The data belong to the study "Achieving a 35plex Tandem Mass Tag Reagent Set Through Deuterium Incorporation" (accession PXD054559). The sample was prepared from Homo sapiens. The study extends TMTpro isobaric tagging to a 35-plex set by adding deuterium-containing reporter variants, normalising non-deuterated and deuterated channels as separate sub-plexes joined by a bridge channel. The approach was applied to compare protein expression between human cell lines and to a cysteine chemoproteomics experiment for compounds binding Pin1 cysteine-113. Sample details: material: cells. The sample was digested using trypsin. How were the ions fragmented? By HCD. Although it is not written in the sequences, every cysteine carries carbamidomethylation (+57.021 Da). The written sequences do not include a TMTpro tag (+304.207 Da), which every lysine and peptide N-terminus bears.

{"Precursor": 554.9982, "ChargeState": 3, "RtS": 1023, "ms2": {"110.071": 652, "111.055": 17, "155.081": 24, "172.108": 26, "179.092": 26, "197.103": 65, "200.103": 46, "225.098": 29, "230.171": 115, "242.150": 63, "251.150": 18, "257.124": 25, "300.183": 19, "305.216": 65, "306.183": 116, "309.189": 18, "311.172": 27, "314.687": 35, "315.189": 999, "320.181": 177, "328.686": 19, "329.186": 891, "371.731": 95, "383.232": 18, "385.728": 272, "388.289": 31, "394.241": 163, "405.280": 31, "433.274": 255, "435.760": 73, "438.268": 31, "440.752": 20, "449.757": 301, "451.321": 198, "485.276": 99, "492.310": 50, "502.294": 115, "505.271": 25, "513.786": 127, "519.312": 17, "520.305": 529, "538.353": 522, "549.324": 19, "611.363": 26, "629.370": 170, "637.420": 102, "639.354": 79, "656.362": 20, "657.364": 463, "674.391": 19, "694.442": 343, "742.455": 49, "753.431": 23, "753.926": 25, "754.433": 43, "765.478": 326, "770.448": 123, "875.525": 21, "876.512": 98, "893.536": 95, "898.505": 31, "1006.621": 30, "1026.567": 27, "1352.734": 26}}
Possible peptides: {"QSHLQAGVSK": "near certain, 99%"}
Mods: only the fixed ones | Formula: C60[13C]14H125N17[15N]4O21 | Precursor mass error: +1.1 ppm | Matched intensity: 77% | Bonds covered: 9 of 9 | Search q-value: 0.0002 | From protein: Cytoplasmic dynein 2 heavy chain 1 (DYNC2H1, Q8NCM8) | Species: Homo sapiens | Order taken from the database: none
Ions assigned:
m/z 110.07: imm(H)
m/z 172.11: QA-CO internal
m/z 197.10: SH-CO internal
m/z 200.10: QA internal
m/z 225.10: SH internal
m/z 242.15: LQ internal
m/z 251.15: HL internal
m/z 257.12: QAG internal
m/z 305.22: whole tag
m/z 320.18: b3-H2O++
m/z 329.19: b3++
m/z 385.73: b4++
m/z 405.28: a1
m/z 433.27: b1
m/z 438.27: y6-H2O++
m/z 440.75: b5-H2O++
m/z 449.76: b5++
m/z 451.32: y1
m/z 485.28: b6++
m/z 492.31: a2
m/z 502.29: b2-H2O
m/z 505.27: b7-NH3++
m/z 513.79: b7++
m/z 520.31: b2
m/z 538.35: y2
m/z 549.32: p-NH3+++
m/z 629.37: a3
m/z 637.42: y3
m/z 639.35: b3-H2O
m/z 657.36: b3
m/z 694.44: y4
m/z 742.46: a4
m/z 765.48: y5
m/z 770.45: b4
m/z 875.53: y6-H2O
m/z 876.51: y6-NH3
m/z 893.54: y6
m/z 898.51: b5
m/z 1006.62: y7
m/z 1026.57: b7